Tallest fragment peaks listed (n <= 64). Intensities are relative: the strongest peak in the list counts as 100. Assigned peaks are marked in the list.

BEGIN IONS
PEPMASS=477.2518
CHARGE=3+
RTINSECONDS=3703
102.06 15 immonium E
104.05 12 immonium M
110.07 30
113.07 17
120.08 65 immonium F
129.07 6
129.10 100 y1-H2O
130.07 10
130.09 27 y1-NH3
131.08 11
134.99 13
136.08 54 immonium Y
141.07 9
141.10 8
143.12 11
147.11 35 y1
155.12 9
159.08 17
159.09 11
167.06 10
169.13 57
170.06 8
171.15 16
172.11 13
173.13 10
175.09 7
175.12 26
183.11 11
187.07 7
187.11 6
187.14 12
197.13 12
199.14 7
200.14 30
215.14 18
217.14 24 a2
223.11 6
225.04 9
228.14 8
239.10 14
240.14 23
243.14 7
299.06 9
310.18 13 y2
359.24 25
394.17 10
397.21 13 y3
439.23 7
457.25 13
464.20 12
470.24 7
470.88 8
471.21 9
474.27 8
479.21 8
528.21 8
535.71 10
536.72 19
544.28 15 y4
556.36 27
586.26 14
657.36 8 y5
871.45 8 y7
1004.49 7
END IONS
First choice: LMGEKDVIFSYK
Match confidence: 0.99
Molecular formula: C66H104N14O19S
Share of listed intensity explained: 37%
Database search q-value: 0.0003
Taxon: Kuenenia stuttgartiensis
Neutral mass: 1428.734 Da
Order taken from the database: L1-K5, D6-V7

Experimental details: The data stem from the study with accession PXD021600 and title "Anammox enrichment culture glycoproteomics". The study covers Candidatus Kuenenia stuttgartensis and Candidatus Brocadia sapporoensis. Experimental condition: material: enrichment culture biomass. Proteolysis: trypsin. Peptides were fragmented with HCD and the spectra were recorded on Q Exactive.